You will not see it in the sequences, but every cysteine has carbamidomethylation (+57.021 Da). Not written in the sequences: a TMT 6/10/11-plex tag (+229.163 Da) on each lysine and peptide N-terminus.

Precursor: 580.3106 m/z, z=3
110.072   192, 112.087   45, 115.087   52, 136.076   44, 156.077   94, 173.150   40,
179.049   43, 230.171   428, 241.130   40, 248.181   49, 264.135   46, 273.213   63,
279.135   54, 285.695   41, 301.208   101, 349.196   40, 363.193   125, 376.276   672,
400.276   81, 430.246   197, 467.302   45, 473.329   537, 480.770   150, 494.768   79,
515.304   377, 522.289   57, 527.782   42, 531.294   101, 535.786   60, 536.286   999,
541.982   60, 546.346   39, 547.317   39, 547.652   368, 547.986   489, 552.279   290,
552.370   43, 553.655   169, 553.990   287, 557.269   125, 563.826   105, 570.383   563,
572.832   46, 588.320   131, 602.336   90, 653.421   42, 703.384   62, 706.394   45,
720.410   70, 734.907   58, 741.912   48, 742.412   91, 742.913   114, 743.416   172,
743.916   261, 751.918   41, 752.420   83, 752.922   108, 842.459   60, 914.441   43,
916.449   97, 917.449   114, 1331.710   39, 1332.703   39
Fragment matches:
376.276 → y1
473.329 → y2
570.383 → y3
285.695 → y3^2+
301.208 → b1
400.276 → b2
515.304 → b3
602.336 → b4
703.384 → b5
430.246 → b6^2+
494.768 → b7^2+
552.370 → y3-H2O
653.421 → y4-H3PO4
563.826 → y8-H3PO4^2+
842.459 → b6-NH3
536.286 → b8-H3PO4^2+
273.213 → a1
547.652 → p-H3PO4^3+
112.087 → Imm-R-NH3
230.171 → intact tag
547.986 → p-H3PO4^3+ 13C
Sequences that fit:
  AVN(deam)STRET(ph)PPK | 99%
Modifications: deamidation on N3 and phosphorylation on T8; Molecular formula: C66[13C]8H126N17[15N]2O26P; Theoretical neutral mass: 1737.9068 Da; Explained intensity: 58%; Cleavages seen: 10 of 10; Organism: Mus musculus; Neutral mass: 1737.910 Da

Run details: Biological source: Mus musculus. Sample details: strain: C57BL/6J; material: pancreatic islets.